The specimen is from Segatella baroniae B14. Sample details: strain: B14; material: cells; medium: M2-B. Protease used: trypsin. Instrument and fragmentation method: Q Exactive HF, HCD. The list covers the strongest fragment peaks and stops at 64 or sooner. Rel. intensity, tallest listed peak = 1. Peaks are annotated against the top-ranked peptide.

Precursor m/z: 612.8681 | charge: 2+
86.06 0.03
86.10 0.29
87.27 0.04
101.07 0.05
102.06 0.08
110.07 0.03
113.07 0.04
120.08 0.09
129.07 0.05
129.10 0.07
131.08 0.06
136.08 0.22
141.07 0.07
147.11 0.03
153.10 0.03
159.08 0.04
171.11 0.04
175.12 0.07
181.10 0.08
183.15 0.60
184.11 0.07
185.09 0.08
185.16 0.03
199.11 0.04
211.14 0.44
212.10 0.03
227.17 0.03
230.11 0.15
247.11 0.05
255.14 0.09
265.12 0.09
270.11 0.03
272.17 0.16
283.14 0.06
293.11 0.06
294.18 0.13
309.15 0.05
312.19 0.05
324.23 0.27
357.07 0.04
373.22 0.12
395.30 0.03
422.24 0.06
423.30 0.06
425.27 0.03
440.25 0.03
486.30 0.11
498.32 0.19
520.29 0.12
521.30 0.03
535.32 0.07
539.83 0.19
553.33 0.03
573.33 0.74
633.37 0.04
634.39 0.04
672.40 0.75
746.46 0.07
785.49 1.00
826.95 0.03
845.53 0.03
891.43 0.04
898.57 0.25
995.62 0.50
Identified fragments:
- 175.12: y(1) +R
- 272.17: y(2) +P
- 373.22: y(3) +T
- 486.30: y(4) +L
- 573.33: y(5) +S
- 672.40: y(6) +V
- 785.49: y(7) +L
- 898.57: y(8) +I
- 995.62: y(9) +P
- 498.32: y(9)++
- 129.07: b(2) +GA
- 230.11: b(3) +T
- 440.25: b(5) +PI
- 553.33: b(6) +L
- 255.14: y(2)-NH3
- 539.83: y(10)-H2O++
- 212.10: b(3)-H2O
- 309.15: b(4)-H2O
- 422.24: b(5)-H2O
- 535.32: b(6)-H2O
- 634.39: b(7)-H2O
- 101.07: a(2)
- 171.11: internal TP-CO
- 181.10: internal TP-H2O
- 183.15: internal PI-CO
- 199.11: internal TP
- 211.14: internal PI
- 227.17: internal IL
- 294.18: internal TPI-H2O
- 312.19: internal TPI
- 324.23: internal PIL
- 423.30: internal PILV
- 425.27: internal TPIL
- 86.10: immonium L/I
ID: GATPILVSLTPR
Chance of being right: 99%
Mods: none
Molecular formula: C55H97N15O16
Calculated mass: 1223.7238 Da
Precursor error: -1.7 ppm
Cleavages seen: 10 of 11
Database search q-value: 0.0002
Protein's organism: Segatella baroniae
Observed mass: 1223.722 Da
Order taken from the database: G1-A2